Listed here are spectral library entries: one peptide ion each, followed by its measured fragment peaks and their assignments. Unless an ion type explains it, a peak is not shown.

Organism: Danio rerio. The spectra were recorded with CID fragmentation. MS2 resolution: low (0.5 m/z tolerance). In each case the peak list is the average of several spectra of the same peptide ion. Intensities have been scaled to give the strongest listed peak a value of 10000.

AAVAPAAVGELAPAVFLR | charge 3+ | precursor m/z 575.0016
  242.00 | 662 b3
  313.20 | 1392 b4
  351.60 | 3357 y6^2
  387.20 | 729 y7^2
  435.20 | 1227 y3
  475.80 | 3374 b11^2
  511.20 | 6826 b12^2
  534.40 | 872 y4
  536.80 | 926 y10^2
  552.20 | 744 b7
  569.00 | 723 p-H2O^3
  595.40 | 423 b14^2
  605.40 | 593 y5
  651.40 | 1353 b8
  652.40 | 758 b8 iso1
  702.40 | 10000 y6
  705.80 | 2766 y14^2
  709.40 | 1196 b16-H2O^2
  741.80 | 1444 y15^2
  773.40 | 2805 y7
  837.40 | 1392 b10
  950.40 | 1032 b11
  1021.60 | 1317 b12
Confidence: 99%

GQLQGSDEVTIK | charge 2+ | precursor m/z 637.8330
  299.20 | 2000 b3
  361.40 | 2422 y3
  427.40 | 1467 b4
  545.40 | 6030 y10^2
  589.40 | 1531 y5
  628.80 | 5674 p-H2O^2
  704.40 | 2671 y6
  705.40 | 1606 y6 iso1
  791.40 | 2798 y7
  792.40 | 1500 y7 iso1
  797.40 | 1653 b8-H2O
  798.40 | 1685 b8-NH3
  848.60 | 10000 y8
  849.40 | 3557 y8 iso1
  976.60 | 2214 y9
  1089.60 | 3157 y10
  1090.60 | 2561 y10 iso1
  1128.60 | 2076 b11
Confidence: 99%

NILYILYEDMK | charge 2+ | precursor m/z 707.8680
  228.00 | 1957 b2
  341.20 | 3594 b3
  393.20 | 4355 y3
  504.40 | 2410 b4
  522.20 | 4131 y4
  523.20 | 1293 y4 iso1
  600.40 | 2832 b5-NH3
  617.40 | 3728 b5
  685.20 | 10000 y5
  698.80 | 3562 p-H2O^2
  713.40 | 4060 b6-NH3
  714.40 | 1698 b6-NH3 iso1
  730.40 | 6543 b6
  798.40 | 6631 y6
  799.40 | 3672 y6 iso1
  876.40 | 2859 b7-NH3
  877.60 | 1068 b7-NH3 iso1
  893.40 | 1942 y7-H2O or b7
  911.40 | 4529 y7
  912.60 | 1855 y7 iso1
  1022.60 | 2649 b8
  1074.60 | 6357 y8
  1075.60 | 3638 y8 iso1
  1187.60 | 9326 y9
  1188.60 | 5513 y9 iso1
  1268.60 | 1954 b10
Confidence: 99%

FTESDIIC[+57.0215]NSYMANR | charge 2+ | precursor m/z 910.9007
  360.20 | 3423 y3
  491.20 | 4829 y4
  562.00 | 1865 b5-H2O
  580.20 | 1885 b5
  654.20 | 3484 y5
  655.20 | 1852 y5 iso1
  675.20 | 2847 b6-H2O
  693.20 | 3196 b6
  741.40 | 3894 y6
  742.40 | 1995 y6 iso1
  788.20 | 3647 b7-H2O
  789.20 | 2367 b7-H2O iso1
  806.20 | 3535 b7
  855.20 | 4214 y7
  997.40 | 1700 y8-H2O
  1015.20 | 10000 y8
  1111.40 | 1731 y9-NH3
  1128.40 | 8491 y9
  1129.40 | 4773 y9 iso1
  1167.40 | 1807 b10
  1241.60 | 2177 y10
  1242.40 | 1840 y10 iso1
  1313.40 | 2163 b11-NH3
  1330.60 | 2396 b11
  1331.40 | 1951 b11 iso1
  1443.40 | 1733 y12 or b12-H2O
  1444.60 | 2462 b12-NH3
  1445.60 | 1877 b12-NH3 iso1
  1461.60 | 1938 b12
Confidence: 99%

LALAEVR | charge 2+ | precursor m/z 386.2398
  156.80 | 1091 y1-H2O or a2
  184.80 | 2394 b2
  294.00 | 1425 y5^2
  298.00 | 978 b3
  341.00 | 252 a4
  369.00 | 770 b4
  370.00 | 201 b4 iso1
  403.00 | 1774 y3
  404.00 | 482 y3 iso1
  474.00 | 3694 y4
  475.00 | 797 y4 iso1
  498.00 | 288 b5
  587.20 | 10000 y5
  588.20 | 2808 y5 iso1
  658.20 | 422 y6
  659.20 | 225 y6 iso1
Confidence: 99%